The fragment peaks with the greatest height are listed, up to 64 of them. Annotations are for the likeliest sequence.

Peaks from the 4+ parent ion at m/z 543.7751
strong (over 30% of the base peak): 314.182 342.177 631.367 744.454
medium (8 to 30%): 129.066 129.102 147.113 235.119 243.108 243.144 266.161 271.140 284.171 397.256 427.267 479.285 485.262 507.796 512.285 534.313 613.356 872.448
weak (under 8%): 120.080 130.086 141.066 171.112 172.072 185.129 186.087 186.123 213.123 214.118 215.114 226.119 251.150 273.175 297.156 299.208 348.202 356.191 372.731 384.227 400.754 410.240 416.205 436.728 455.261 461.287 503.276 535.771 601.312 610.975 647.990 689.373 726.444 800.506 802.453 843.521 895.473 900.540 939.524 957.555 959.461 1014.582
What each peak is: y1+ +K at 147.113; y4++ +IRE at 273.175; y7+ +PDD at 872.448; y7++ at 436.728; y10++ +SNK at 601.312; y16+++ at 610.975; b2+ +(+27.99)-AI at 213.123; y1-H2O+ at 129.102; y1-NH3+ at 130.086; a2+ at 185.129
Candidate sequences:
1) (+27.99)-AIESGKEDLSNKPDDIREK	very low, 30%
2) something else	medium, 70%
Precursor neutral mass: 2171.071 Da

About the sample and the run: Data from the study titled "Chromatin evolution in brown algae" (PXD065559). Nuclei isolation and acid extraction of histones, TCA precipitation, short run on 14% SDS-PAGE, in-gel trypsin digestion; nanoLC-MS/MS on C18 with Orbitrap Astral (DDA, HCD) or Orbitrap Exploris 480. Sample details: organism: Undaria pinnatifida; medium: Provasoli enriched seawater; extract: acid-extracted histones, in-gel trypsin digest; method: Orbitrap Astral, data-dependent acquisition. Protease for the digest: trypsin. Precursors were fragmented using HCD.